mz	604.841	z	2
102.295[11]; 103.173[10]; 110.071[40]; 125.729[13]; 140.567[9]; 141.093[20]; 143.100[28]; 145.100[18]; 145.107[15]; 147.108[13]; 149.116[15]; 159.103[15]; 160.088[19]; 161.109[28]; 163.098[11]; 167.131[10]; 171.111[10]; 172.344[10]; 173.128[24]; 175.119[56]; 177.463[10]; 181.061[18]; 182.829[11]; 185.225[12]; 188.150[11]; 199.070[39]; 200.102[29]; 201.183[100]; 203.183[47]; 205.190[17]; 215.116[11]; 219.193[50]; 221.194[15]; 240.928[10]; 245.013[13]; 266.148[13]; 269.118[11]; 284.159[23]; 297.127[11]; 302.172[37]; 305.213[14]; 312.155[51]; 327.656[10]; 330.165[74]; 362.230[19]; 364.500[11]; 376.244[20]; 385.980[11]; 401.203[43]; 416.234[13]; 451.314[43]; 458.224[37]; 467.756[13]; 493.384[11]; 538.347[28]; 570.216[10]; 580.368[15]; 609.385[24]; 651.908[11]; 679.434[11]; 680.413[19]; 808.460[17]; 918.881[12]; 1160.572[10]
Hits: {"(ac)-SSIAGAAASK(itraq8)": "99%"}
Elemental formula: C44[13C]7H89N14[15N]O18
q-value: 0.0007
Protein match: Peroxisomal membrane protein (PTTT1_LOCUS985, A0A8J9S1A6)
Position in protein: 2-11
Taxon: Phaeodactylum tricornutum
Stretches of unproven order: S1-I3
What each peak is:
330.17  b3
312.16  b3-H2O
451.31  y1
401.20  b4
199.07  b2-H2O
302.17  a3
458.22  b5
200.10  AGA internal
538.35  y2
609.39  y3
680.41  y4
305.21  intact tag

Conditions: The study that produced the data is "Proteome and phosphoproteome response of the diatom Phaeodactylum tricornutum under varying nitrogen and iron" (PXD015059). Sample source (organism): Phaeodactylum tricornutum. Proteins were digested with trypsin. The mass spectrometer was LTQ Orbitrap Velos.